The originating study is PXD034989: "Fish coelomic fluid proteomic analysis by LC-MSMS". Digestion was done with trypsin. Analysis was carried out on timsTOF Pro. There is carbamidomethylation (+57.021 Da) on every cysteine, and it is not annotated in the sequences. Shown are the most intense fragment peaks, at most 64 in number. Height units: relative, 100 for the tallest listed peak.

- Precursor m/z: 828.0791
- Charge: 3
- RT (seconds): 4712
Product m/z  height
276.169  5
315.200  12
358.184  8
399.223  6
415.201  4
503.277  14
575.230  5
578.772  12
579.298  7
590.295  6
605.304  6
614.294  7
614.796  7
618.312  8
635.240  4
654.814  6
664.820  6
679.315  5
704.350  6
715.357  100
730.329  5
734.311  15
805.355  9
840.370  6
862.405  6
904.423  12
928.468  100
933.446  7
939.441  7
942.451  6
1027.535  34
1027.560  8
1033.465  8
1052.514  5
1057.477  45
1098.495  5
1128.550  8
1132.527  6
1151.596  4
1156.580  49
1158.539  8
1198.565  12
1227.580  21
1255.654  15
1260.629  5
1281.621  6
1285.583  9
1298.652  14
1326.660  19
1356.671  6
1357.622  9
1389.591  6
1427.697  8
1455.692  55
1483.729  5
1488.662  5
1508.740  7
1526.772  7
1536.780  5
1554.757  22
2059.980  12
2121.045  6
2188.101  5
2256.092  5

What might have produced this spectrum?
FFKPGMSFDVAVEVVNPDSTPAK
Conf.: 99%
Close rivals: nothing close

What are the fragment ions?
y(7)	715.36
y(9)	928.47
b(13)	1455.69
y(11)	1156.58
b(9)	1057.48
y(10)	1027.54
b(14)	1554.76
b(11)	1227.58
b(12)	1326.66
y(12)	1255.65
y(5)	503.28
a(12)	1298.65
b(10)++	578.77
y(3)	315.20
y(20)	2059.98
a(13)	1427.70
y(7)++	358.18
y(6)	618.31
b(11)++ 13C	614.80
a(14)	1526.77
b(11)++	614.29
y(4)-NH3	399.22
b(12)-H2O++	654.81
b(8)	942.45
y(21)	2188.10
int(FK)	276.17
y(8)++	415.20

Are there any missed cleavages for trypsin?
None were missed.